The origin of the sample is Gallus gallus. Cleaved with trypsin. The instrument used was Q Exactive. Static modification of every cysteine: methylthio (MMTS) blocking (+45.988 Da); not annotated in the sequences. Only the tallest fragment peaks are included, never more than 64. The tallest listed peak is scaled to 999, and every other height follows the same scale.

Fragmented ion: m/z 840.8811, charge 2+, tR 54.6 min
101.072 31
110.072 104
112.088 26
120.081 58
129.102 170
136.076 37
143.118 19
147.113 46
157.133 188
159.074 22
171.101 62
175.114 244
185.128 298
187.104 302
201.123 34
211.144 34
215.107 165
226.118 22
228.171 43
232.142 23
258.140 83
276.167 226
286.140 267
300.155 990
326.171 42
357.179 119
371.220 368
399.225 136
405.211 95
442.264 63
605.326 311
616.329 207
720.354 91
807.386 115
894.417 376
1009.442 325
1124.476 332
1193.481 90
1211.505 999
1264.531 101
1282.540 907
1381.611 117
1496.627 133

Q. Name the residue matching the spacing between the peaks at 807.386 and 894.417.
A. It works out to 87.031, which fits serine (S) (residue mass 87.032).

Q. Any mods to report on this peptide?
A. Yes, deamidation on N7.

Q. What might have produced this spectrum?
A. LADVASN(+0.98)DSSDSLETR (secure, 99%)

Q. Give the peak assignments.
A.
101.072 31 unknown
110.072 104 unknown
112.088 26 imm R-NH3
120.081 58 unknown
129.102 170 unknown
136.076 37 unknown
143.118 19 unknown
147.113 46 unknown
157.133 188 a2
159.074 22 unknown
171.101 62 unknown
175.114 244 unknown
185.128 298 b2
187.104 302 unknown
201.123 34 internal-SL
211.144 34 unknown
215.107 165 unknown
226.118 22 unknown
228.171 43 unknown
232.142 23 unknown
258.140 83 unknown
276.167 226 y2
286.140 267 internal-ADV
300.155 990 b3
326.171 42 unknown
357.179 119 internal-ADVA
371.220 368 unknown
399.225 136 b4
405.211 95 y3
442.264 63 unknown
605.326 311 y5
616.329 207 unknown
720.354 91 y6
807.386 115 y7
894.417 376 y8
1009.442 325 y9
1124.476 332 y10
1193.481 90 unknown
1211.505 999 y11
1264.531 101 y12-H2O
1282.540 907 y12
1381.611 117 y13
1496.627 133 y14

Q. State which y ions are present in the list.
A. y2, y3, y5, y6, y7, y8, y9, y10, y11, y12, y13 and y14.

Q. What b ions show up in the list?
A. b2, b3 and b4.

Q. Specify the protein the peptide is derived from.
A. Annexin (Q6B344), residues 530 to 545 (not unique: other genes encoding it, 1).